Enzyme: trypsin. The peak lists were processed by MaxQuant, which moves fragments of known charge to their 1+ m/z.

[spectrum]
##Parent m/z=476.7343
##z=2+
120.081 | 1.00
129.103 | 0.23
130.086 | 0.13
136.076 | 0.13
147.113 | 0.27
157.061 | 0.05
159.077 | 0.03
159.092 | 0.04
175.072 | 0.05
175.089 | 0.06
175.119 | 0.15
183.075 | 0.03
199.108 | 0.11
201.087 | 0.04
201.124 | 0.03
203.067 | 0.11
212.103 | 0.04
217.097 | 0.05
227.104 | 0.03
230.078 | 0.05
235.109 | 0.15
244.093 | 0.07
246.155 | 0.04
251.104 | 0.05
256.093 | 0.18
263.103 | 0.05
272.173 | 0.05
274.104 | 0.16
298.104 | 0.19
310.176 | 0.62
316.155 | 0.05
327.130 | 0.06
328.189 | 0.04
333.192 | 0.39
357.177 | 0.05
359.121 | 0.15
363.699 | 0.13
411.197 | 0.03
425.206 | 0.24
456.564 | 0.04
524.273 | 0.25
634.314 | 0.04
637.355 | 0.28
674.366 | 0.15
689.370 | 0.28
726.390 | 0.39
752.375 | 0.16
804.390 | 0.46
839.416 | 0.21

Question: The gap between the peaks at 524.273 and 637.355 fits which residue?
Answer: Subtraction gives 113.082, which matches the residue mass of leucine or isoleucine (L/I) (113.084).

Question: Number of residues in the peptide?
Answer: The peptide has 8 residues.

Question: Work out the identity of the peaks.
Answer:
y2+: 310.18
y5+: 637.36
y1+: 147.11
y4+: 524.27
y3+: 425.21
y1-H2O+: 129.10
y7+: 839.42
b3-H2O+: 298.10
y6+: 752.38
imm(Y): 136.08
y1-NH3+: 130.09
int. DLV: 328.19
b2+: 201.09
b2-H2O+: 183.08

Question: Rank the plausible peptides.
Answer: (ac)-ASDLVDYK
Reliability: 99%

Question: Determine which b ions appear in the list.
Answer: b2.

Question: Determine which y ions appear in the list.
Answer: y1, y2, y3, y4, y5, y6 and y7.

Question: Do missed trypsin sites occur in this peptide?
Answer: The peptide contains none.

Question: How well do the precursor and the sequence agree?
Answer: The m/z should be 476.7347 in theory, so the error is -0.9 ppm.